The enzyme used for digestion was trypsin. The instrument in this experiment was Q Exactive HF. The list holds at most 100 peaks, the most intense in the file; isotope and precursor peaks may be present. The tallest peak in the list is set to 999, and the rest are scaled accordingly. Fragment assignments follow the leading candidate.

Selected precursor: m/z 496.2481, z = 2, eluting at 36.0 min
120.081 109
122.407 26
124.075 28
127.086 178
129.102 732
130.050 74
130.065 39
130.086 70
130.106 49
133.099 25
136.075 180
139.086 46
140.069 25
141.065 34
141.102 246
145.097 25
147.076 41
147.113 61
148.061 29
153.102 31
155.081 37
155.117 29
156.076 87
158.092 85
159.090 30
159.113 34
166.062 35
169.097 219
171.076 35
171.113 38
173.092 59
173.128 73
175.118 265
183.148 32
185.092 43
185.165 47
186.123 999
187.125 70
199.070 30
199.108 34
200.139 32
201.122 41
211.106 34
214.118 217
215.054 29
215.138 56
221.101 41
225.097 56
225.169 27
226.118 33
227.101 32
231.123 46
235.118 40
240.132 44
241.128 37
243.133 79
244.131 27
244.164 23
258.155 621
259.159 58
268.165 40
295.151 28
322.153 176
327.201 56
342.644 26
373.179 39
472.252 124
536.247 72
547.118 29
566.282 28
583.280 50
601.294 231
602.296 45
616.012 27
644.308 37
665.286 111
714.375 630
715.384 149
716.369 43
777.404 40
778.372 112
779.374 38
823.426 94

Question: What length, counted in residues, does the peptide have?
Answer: It has 8 residues.

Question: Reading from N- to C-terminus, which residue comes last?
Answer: R = arginine.

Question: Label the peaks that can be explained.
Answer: y1 175.118, y2 322.153, y4 536.247, y5 665.286, y6 778.372, b2 214.118, b3 327.201, y1-NH3 158.092, y2-CH4SO 258.155, y3-CH4SO 373.179, y4-CH4SO 472.252, y5-CH4SO 601.294, y6-CH4SO 714.375, a2 186.123, a2 13C 187.125, y2-CH4SO 13C 259.159, y5-CH4SO 13C 602.296, y6-CH4SO 13C 715.384, y6 13C 779.374

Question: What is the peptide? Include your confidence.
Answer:
1. NVLEVDM[Oxidation]R: very likely, 95%

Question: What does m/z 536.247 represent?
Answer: m/z 536.247 is assigned as y4, that is, the last 4 residues (VDMR), charge 1+.